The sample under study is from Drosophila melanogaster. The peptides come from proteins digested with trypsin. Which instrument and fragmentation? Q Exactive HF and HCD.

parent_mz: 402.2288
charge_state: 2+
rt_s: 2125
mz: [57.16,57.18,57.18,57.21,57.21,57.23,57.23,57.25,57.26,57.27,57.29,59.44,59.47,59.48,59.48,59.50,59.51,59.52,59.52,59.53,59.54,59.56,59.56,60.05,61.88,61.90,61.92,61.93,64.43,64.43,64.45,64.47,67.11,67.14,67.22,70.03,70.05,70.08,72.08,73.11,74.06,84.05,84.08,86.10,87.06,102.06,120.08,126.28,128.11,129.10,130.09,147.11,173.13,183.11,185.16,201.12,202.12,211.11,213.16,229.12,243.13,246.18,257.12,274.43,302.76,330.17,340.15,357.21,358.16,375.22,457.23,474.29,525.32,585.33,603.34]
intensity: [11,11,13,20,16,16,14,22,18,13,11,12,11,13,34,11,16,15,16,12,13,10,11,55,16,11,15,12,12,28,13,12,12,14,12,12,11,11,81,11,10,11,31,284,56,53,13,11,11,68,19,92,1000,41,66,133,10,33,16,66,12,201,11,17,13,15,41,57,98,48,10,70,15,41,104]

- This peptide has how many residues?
  Residue count: 7.

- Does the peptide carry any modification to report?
  Nope.

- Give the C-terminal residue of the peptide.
  K (lysine).

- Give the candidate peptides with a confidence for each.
  SLEVEVK
Conf.: confident

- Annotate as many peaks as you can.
  a1	60.05
imm V	72.08
imm E-H2O	84.05
imm K-NH3	84.08
imm L/I	86.10
imm E	102.06
y1-H2O	129.10
y1-NH3	130.09
y1	147.11
a2	173.13
b2-H2O	183.11
b2	201.12
b2 isotope	202.12
internal EV-H2O	211.11
internal EV	229.12
internal LE	243.13
y2	246.18
b3	330.17
internal EVE-H2O	340.15
y3-H2O	357.21
internal EVE	358.16
y3	375.22
internal EVEV	457.23
y4	474.29
y5-H2O	585.33
y5	603.34

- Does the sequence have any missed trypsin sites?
  No missed sites.

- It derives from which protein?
  Paramyosin, long form (Prm, P35415), residues 715 to 721.

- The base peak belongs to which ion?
  At m/z 173.13 the ion is a2, which denotes the first 2 residues (SL), charge 1+, minus CO.

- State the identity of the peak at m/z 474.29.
  That's y4 at m/z 474.29, in other words the last 4 residues (VEVK), charge 1+.